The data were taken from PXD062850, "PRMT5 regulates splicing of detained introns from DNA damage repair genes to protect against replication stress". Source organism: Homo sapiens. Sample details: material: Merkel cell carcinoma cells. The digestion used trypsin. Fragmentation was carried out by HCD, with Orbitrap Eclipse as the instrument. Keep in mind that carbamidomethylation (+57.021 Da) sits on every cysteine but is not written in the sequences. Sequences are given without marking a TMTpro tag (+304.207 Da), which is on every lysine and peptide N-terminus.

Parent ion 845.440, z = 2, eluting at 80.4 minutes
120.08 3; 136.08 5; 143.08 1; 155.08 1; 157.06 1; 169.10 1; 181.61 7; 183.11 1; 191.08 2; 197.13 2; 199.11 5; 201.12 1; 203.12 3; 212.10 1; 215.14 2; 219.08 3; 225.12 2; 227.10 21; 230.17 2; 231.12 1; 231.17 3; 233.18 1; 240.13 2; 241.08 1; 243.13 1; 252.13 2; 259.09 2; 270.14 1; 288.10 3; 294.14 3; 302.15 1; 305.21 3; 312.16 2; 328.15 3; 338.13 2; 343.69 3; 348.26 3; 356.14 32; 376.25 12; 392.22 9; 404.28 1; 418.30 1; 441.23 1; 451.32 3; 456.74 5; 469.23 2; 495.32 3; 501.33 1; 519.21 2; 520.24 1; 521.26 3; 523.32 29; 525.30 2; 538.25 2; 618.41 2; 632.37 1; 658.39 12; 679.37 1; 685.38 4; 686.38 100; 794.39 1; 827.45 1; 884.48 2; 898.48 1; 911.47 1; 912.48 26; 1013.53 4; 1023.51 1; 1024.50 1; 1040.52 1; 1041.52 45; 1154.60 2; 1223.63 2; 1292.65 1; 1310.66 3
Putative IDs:
* AFYPEEISSMVL - very high, 99%
Modified residues: only the fixed ones | Bond coverage: 7 of 11 | Observed mass: 1688.865 Da | Cleavage: one end was not made by the enzyme | Order not shown by the fragments: P4-E5, S8-M10, V11-L12
Annotated peaks: 231.17 = y2 +VL | 376.25 = b1 +A | 523.32 = b2 +F | 686.38 = b3 +Y | 912.48 = b5 +PE | 1041.52 = b6 +E | 1154.60 = b7 +I | 1023.51 = b6-H2O | 1223.63 = b8-H2O | 1310.66 = b9-H2O | 348.26 = a1 | 495.32 = a2 | 658.39 = a3 | 884.48 = a5 | 1013.53 = a6 | 183.11 = IS-H2O internal | 191.08 = SM-CO internal | 199.11 = PE-CO internal | 201.12 = IS internal | 203.12 = MV-CO internal | 215.14 = EI-CO internal | 219.08 = SM internal | 225.12 = EI-H2O internal | 227.10 = PE internal | 231.12 = MV internal | 241.08 = EE-H2O internal | 243.13 = EI internal | 259.09 = EE internal | 338.13 = PEE-H2O internal | 356.14 = PEE internal | 469.23 = PEEI internal | 519.21 = YPEE internal | 120.08 = imm F | 136.08 = imm Y | 305.21 = tag ion | 1024.50 = b6-H2O isotope